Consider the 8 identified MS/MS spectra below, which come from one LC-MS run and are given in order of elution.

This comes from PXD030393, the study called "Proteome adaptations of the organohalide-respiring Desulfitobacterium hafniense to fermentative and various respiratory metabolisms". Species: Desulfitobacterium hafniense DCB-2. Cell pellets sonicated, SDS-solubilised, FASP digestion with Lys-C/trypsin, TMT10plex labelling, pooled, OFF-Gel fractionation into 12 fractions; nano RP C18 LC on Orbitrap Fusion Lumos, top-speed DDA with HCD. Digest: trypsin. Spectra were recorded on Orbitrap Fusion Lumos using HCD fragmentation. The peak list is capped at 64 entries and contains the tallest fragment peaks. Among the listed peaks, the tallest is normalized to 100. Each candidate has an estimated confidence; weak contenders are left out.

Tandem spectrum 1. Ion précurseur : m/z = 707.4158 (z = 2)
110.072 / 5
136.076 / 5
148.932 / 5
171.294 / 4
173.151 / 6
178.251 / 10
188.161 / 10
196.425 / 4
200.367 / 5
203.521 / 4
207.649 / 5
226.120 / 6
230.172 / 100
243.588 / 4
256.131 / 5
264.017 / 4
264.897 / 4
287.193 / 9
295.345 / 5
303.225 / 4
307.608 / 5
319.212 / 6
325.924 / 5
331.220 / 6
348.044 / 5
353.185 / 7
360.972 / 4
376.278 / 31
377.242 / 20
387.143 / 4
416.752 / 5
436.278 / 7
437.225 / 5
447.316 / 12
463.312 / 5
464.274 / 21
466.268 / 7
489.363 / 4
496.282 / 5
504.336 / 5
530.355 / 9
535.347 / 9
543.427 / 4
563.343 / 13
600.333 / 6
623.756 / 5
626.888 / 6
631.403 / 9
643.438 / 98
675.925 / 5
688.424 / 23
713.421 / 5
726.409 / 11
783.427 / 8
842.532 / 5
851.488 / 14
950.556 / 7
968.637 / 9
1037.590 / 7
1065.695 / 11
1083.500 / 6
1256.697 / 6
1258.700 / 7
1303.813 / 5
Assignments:
  376.278 y1 +K(tmt)
  463.312 y2 +S
  631.403 y4 +PA
  688.424 y5 +G
  851.488 y6 +Y
  950.556 y7 +V
  1037.590 y8 +S
  377.242 b1 +(tmt)-F
  464.274 b2 +S
  563.343 b3 +V
  726.409 b4 +Y
  783.427 b5 +G
  436.278 a2
  535.347 a3
  226.120 int(GPA)
  256.131 int(PAS)
  136.076 imm Y
  230.172 tag ion
Best candidate: (tmt)-FSVYGPASK(tmt)
Estimated confidence: confident, 99%
Close rivals: none

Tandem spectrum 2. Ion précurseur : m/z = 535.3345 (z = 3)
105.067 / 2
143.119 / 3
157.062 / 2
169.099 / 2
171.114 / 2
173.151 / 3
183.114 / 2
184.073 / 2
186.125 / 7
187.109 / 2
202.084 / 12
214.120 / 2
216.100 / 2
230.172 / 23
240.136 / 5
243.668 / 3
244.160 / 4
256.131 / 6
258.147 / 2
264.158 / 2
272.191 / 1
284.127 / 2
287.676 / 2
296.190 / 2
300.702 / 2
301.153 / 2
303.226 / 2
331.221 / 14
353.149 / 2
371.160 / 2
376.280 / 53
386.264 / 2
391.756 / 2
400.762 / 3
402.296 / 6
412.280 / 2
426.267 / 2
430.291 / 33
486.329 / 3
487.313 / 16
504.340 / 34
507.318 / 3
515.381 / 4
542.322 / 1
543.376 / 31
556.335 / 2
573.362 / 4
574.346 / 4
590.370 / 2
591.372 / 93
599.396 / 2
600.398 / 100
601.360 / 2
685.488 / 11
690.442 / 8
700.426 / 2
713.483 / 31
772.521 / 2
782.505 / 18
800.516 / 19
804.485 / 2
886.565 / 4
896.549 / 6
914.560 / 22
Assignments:
  376.280 y1 +K(tmt)
  504.340 y2 +Q
  591.372 y3 +S
  296.190 y3++
  690.442 y4 +V
  804.485 y5 +N
  331.221 b1 +(tmt)-T
  430.291 b2 +V
  543.376 b3 +L
  600.398 b4 +G
  713.483 b5 +L
  800.516 b6 +S
  914.560 b7 +N
  486.329 y2-H2O
  487.313 y2-NH3
  244.160 y2-NH3++
  573.362 y3-H2O
  574.346 y3-NH3
  287.676 y3-NH3++
  412.280 b2-H2O
  782.505 b6-H2O
  896.549 b7-H2O
  303.226 a1
  402.296 a2
  515.381 a3
  685.488 a5
  772.521 a6
  886.565 a7
  143.119 int(LG-CO)
  169.099 int(VS-H2O)
  171.114 int(LG)
  184.073 int(SN-H2O)
  186.125 int(NV-CO)
  187.109 int(VS)
  202.084 int(SN)
  214.120 int(NV)
  216.100 int(SQ)
  240.136 int(GLS-H2O)
  258.147 int(GLS)
  301.153 int(SNV)
  230.172 tag ion
Best candidate: (tmt)-TVLGLSNVSQK(tmt)
Estimated confidence: confident, 99%
Close rivals: none

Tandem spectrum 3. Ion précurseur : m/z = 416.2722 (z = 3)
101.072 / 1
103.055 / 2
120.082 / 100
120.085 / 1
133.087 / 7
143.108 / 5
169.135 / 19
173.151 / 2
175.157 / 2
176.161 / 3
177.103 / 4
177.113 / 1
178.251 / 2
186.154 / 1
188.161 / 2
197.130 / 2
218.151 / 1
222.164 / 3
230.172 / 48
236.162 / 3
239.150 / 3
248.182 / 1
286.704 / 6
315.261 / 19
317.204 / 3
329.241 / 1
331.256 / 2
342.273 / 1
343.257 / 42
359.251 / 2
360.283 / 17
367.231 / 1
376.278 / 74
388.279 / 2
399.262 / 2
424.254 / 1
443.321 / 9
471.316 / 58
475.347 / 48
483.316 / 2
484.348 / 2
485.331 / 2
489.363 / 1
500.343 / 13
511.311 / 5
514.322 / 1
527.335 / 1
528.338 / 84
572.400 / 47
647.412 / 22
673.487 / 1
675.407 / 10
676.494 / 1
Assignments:
  376.278 y1 +K(tmt)
  475.347 y2 +V
  572.400 y3 +P
  286.704 y3++
  343.257 b1 +(tmt)-L
  471.316 b2 +Q
  528.338 b3 +G
  675.407 b4 +F
  359.251 y1-NH3
  511.311 b3-NH3
  315.261 a1
  443.321 a2
  500.343 a3
  647.412 a4
  169.135 int(PV-CO)
  197.130 int(PV)
  101.072 imm Q
  120.082 imm F
  230.172 tag ion
Best candidate: (tmt)-LQGFPVK(tmt)
Estimated confidence: confident, 99%
Close rivals: none

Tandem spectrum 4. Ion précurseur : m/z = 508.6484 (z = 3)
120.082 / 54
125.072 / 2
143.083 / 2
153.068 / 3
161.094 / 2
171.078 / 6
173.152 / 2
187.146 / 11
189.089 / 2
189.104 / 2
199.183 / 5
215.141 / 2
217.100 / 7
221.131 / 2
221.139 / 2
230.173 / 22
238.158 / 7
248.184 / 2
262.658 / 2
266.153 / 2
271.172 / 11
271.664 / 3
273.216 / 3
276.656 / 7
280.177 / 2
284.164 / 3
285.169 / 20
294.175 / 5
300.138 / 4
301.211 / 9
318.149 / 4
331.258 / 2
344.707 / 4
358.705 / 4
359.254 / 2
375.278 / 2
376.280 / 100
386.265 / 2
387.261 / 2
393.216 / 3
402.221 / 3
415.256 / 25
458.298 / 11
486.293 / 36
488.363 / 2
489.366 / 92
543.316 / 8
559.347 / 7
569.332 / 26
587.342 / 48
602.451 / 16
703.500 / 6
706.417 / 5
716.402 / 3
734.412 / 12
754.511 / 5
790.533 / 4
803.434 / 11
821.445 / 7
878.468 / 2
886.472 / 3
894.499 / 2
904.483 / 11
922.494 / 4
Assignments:
  376.280 y1 +K(tmt)
  489.366 y2 +I
  602.451 y3 +L
  703.500 y4 +T
  790.533 y5 +S
  301.211 b1 +(tmt)-A
  415.256 b2 +N
  486.293 b3 +A
  587.342 b4 +T
  734.412 b5 +F
  821.445 b6 +S
  922.494 b7 +T
  359.254 y1-NH3
  569.332 b4-H2O
  716.402 b5-H2O
  803.434 b6-H2O
  904.483 b7-H2O
  273.216 a1
  387.261 a2
  458.298 a3
  559.347 a4
  706.417 a5
  894.499 a7
  161.094 int(ST-CO)
  171.078 int(ST-H2O)
  187.146 int(TL-CO)
  189.089 int(ST)
  215.141 int(TL)
  120.082 imm F
  230.173 tag ion
Best candidate: (tmt)-ANATFSTLIK(tmt)
Estimated confidence: confident, 99%
Close rivals: none

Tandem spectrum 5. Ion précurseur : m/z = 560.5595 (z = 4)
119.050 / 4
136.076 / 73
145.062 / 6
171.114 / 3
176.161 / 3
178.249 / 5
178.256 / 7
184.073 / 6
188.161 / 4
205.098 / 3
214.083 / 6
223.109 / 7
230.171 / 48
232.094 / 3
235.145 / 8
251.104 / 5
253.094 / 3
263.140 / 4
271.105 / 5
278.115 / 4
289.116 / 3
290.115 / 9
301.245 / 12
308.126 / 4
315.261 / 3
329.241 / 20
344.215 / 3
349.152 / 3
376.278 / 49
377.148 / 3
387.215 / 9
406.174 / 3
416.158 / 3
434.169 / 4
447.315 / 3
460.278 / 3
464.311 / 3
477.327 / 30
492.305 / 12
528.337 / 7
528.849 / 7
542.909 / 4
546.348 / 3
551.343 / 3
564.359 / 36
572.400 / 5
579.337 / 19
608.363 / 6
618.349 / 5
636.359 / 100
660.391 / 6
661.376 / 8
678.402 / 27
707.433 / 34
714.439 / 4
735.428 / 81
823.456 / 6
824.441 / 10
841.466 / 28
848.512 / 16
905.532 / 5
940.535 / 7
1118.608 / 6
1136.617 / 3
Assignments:
  376.278 y1 +K(tmt)
  477.327 y2 +T
  564.359 y3 +S
  678.402 y4 +N
  841.466 y5 +Y
  940.535 y6 +V
  329.241 b1 +(tmt)-V
  492.305 b2 +Y
  579.337 b3 +S
  636.359 b4 +G
  735.428 b5 +V
  848.512 b6 +L
  905.532 b7 +G
  1136.617 b10 +SGS
  546.348 y3-H2O
  660.391 y4-H2O
  661.376 y4-NH3
  823.456 y5-H2O
  824.441 y5-NH3
  618.349 b4-H2O
  1118.608 b10-H2O
  301.245 a1
  464.311 a2
  551.343 a3
  608.363 a4
  707.433 a5
  145.062 int(SG)
  171.114 int(LG)
  214.083 int(SGS-H2O)
  223.109 int(YS-CO)
  232.094 int(SGS)
  235.145 int(YV-CO)
  251.104 int(YS)
  263.140 int(YV)
  278.115 int(YN)
  289.116 int(GSGS)
  290.115 int(YSG-H2O)
  308.126 int(YSG)
  136.076 imm Y
  230.171 tag ion
Best candidate: (tmt)-VYSGVLGSGSYVYNSTK(tmt)
Estimated confidence: confident, 99%
Close rivals: none

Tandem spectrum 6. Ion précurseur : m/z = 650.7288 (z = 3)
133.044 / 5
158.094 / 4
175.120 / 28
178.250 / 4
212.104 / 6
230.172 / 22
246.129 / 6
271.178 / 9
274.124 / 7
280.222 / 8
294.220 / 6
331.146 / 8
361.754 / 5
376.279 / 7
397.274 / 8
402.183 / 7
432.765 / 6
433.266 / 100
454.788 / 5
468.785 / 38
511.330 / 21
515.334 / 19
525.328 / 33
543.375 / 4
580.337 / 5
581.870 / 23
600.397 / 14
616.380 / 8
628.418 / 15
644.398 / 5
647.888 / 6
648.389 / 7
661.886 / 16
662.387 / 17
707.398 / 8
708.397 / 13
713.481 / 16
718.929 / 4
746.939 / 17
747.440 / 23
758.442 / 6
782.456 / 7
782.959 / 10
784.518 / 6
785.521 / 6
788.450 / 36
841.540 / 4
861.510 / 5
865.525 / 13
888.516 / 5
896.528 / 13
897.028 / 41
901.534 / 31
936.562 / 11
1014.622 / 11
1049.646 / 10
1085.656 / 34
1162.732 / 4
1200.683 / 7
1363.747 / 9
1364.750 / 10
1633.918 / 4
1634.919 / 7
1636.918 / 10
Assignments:
  175.120 y1 +R
  515.334 y5
  628.418 y6 +L
  788.450 y7 +C(cam)
  901.534 y8 +I
  1014.622 y9 +I
  1085.656 y10 +A
  1200.683 y11 +D
  1363.747 y12 +Y
  294.220 b1++ +(tmt)-K(tmt)
  865.525 b3 +YD
  433.266 b3++
  936.562 b4 +A
  468.785 b4++
  1049.646 b5 +I
  525.328 b5++
  1162.732 b6 +I
  581.870 b6++
  661.886 b7++ +C(cam)
  746.939 b9++ +LG
  782.456 b10++ +A
  158.094 y1-NH3
  271.178 y2-NH3
  246.129 int(IC(cam)-CO)
  274.124 int(IC(cam))
  331.146 int(C(cam)LG)
  402.183 int(C(cam)LGA)
  133.044 imm C(cam)
  230.172 tag ion
  662.387 b7++ iso1
  747.440 b9++ iso1
  782.959 b10++ iso1
  1364.750 y12 iso1
Best candidate: (tmt)-K(tmt)YDAIIC(cam)LGAVIR
Estimated confidence: confident, 99%
Close rivals: none

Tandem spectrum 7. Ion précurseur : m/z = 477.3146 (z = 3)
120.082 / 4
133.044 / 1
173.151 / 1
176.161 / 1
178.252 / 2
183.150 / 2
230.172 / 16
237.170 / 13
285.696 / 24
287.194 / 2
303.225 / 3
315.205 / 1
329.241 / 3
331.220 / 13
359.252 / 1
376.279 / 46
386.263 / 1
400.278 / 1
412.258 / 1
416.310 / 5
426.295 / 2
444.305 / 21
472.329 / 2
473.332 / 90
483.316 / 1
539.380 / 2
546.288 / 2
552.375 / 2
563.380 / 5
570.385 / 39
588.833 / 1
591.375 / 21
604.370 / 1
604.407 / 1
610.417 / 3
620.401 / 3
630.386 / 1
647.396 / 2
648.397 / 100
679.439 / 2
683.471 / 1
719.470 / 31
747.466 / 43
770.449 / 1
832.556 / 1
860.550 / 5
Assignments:
  376.279 y1 +K(tmt)
  473.332 y2 +P
  237.170 y2++
  570.385 y3 +P
  285.696 y3++
  683.471 y4 +L
  331.220 b1 +(tmt)-T
  444.305 b2 +L
  591.375 b3 +F
  648.397 b4 +G
  747.466 b5 +V
  860.550 b6 +L
  359.252 y1-NH3
  552.375 y3-H2O
  426.295 b2-H2O
  630.386 b4-H2O
  303.225 a1
  416.310 a2
  563.380 a3
  620.401 a4
  719.470 a5
  832.556 a6
  120.082 imm F
  230.172 tag ion
Best candidate: (tmt)-TLFGVLPPK(tmt)
Estimated confidence: confident, 99%
Close rivals: none

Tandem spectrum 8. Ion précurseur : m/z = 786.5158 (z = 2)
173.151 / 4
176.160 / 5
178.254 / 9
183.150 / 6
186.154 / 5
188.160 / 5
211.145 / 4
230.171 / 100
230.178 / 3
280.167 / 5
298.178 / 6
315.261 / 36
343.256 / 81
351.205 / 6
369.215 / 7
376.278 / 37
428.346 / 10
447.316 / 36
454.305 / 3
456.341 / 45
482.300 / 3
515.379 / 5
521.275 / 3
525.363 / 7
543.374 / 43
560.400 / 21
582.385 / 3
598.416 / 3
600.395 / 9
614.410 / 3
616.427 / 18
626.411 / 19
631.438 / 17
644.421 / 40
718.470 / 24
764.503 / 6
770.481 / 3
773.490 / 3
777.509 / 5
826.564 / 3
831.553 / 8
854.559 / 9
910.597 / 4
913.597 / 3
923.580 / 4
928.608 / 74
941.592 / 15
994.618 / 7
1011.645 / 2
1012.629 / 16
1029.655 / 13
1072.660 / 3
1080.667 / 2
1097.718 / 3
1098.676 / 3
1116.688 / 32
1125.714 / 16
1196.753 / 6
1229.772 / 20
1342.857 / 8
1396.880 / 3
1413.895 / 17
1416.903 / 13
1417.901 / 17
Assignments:
  376.278 y1 +K(tmt)
  447.316 y2 +A
  560.400 y3 +L
  631.438 y4 +A
  718.470 y5 +S
  831.553 y6 +L
  928.608 y7 +P
  1029.655 y8 +T
  1116.688 y9 +S
  1229.772 y10 +I
  343.256 b1 +(tmt)-L
  456.341 b2 +I
  543.374 b3 +S
  644.421 b4 +T
  854.559 b6 +PL
  941.592 b7 +S
  1012.629 b8 +A
  1125.714 b9 +L
  1196.753 b10 +A
  614.410 y4-NH3
  910.597 y7-H2O
  1011.645 y8-H2O
  1098.676 y9-H2O
  525.363 b3-H2O
  626.411 b4-H2O
  923.580 b7-H2O
  994.618 b8-H2O
  315.261 a1
  428.346 a2
  515.379 a3
  616.427 a4
  826.564 a6
  913.597 a7
  1097.718 a9
  777.509 p-H2O++
  183.150 int(PL-CO)
  211.145 int(PL)
  280.167 int(PLS-H2O)
  298.178 int(PLS)
  369.215 int(PLSA)
  482.300 int(PLSAL)
  230.171 tag ion
Best candidate: (tmt)-LISTPLSALAK(tmt)
Estimated confidence: confident, 99%
Close rivals: none